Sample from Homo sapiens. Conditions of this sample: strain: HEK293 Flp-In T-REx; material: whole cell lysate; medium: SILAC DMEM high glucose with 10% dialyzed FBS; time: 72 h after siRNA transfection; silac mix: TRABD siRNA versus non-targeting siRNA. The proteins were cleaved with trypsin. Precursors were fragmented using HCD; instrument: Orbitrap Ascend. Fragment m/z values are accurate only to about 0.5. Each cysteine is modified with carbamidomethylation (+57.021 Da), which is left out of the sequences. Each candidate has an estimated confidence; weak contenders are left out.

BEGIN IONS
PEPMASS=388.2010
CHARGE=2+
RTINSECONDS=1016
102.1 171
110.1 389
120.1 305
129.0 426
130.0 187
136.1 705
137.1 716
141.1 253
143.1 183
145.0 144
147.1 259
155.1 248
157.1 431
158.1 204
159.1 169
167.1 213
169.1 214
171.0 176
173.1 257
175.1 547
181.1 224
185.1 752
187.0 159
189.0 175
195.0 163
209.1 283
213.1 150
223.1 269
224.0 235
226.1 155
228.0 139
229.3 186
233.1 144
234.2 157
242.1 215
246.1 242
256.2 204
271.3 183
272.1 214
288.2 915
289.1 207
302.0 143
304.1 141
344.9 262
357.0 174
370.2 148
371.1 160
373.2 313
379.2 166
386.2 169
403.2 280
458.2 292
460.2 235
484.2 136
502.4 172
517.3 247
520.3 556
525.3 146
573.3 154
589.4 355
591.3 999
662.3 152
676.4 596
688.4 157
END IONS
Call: SPAFTSR[+10.0083] [95%]
Mods: a heavy SILAC label on R7
Explained intensity: 27%
Backbone bonds with an ion: 5 of 6
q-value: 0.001
Species: Homo sapiens
Precursor neutral mass: 774.387 Da
Assigned peaks: y2 = 272.1 | y3 = 373.2 | y4 = 520.3 | y5 = 591.3 | y6 = 688.4 | b3 = 256.2 | b4 = 403.2 | a2 = 157.1 | b2-18 or y1-18 = 167.1 | b2 or y1 = 185.1 | y5-18 or b6-18 = 573.3 | precursor-18^2+ = 379.2 | imm F = 120.1